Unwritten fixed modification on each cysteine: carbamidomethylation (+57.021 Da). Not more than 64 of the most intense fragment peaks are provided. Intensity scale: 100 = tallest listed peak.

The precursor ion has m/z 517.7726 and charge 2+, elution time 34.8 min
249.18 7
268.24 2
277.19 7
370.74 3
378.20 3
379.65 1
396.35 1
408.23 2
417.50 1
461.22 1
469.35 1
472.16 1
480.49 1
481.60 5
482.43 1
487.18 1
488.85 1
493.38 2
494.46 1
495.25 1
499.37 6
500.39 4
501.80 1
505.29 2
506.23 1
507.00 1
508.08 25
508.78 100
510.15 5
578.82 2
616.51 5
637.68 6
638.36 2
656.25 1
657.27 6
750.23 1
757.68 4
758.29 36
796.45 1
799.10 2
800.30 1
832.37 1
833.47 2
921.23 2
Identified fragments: 510.15 is y4; 657.27 is y5 +F; 758.29 is y6 +T; 277.19 is b2 +IY; 493.38 is y4-NH3; 370.74 is y6-H2O++; 249.18 is a2; 508.78 is precursor-H2O++
Proposed sequence: IYTFNQSR(+6) (very strong, 99%)
Modified residues: a heavy SILAC label on R8
Theoretical neutral mass: 1033.5288 Da
Precursor mass error: +1.8 ppm
Share of listed intensity explained: 63%
Backbone bonds with an ion: 3 of 7
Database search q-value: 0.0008
Species: Mus musculus
Neutral mass: 1033.531 Da

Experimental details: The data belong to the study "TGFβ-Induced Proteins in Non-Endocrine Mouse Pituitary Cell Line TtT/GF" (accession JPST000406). The sample analysed here came from Mus musculus. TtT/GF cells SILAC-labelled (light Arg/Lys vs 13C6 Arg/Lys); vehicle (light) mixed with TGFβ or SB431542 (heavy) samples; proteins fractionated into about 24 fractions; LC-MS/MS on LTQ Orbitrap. Recorded for this sample: strain: TtT/GF; material: cultured cells; silac mix: vehicle (light) and TGFβ (heavy); fraction: fraction 22. The protease used was trypsin. What were the spectra measured on? LTQ Orbitrap. The fragment scans are low resolution (about ±0.5 m/z).